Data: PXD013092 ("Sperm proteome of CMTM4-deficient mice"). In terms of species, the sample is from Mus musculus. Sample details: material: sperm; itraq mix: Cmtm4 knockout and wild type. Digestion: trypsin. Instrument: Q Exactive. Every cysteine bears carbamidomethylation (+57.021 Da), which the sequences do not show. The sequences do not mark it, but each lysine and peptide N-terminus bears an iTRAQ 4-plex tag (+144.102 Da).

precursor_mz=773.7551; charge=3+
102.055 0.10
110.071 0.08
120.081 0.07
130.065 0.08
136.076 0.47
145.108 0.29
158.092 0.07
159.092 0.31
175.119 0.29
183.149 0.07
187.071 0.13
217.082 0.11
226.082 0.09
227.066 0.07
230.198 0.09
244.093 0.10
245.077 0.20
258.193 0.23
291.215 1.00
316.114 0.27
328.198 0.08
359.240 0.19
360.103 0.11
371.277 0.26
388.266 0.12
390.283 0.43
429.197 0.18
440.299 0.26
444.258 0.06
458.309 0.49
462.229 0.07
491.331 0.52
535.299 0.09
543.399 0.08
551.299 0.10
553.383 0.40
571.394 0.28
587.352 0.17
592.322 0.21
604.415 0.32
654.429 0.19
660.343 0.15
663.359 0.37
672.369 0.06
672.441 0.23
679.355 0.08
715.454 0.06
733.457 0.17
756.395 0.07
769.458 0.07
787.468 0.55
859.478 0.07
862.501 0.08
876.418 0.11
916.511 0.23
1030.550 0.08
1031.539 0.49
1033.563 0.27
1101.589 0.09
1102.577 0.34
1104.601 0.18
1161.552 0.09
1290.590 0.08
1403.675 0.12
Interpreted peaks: 291.22 = y1, 390.28 = y2, 491.33 = y3, 604.42 = y4, 733.46 = y5, 862.50 = y6, 1033.56 = y8, 1104.60 = y9, 258.19 = b1, 371.28 = b2, 458.31 = b3, 571.39 = b4, 672.44 = b5, 787.47 = b6, 916.51 = b7, 1031.54 = b8, 1102.58 = b9, 715.45 = y5-H2O, 440.30 = b3-H2O, 553.38 = b4-H2O, 654.43 = b5-H2O, 769.46 = b6-H2O, 230.20 = a1, 543.40 = a4, 187.07 = N[Deamidated]A internal, 217.08 = TD internal, 226.08 = NE-H2O internal, 227.07 = DE-H2O internal, 244.09 = NE internal, 245.08 = DE internal, 316.11 = EN[Deamidated]A internal, 360.10 = DEN[Deamidated] internal, 429.20 = EN[Deamidated]AL internal, 102.06 = imm. E, 145.11 = whole tag
Interpretation: LISLTDEN[Deamidated]ALAGNEELTVK
Confidence: 95%
Mods: deamidation on N8
Mass error: -1.1 ppm
Explained intensity: 69%
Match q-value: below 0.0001
Species: Mus musculus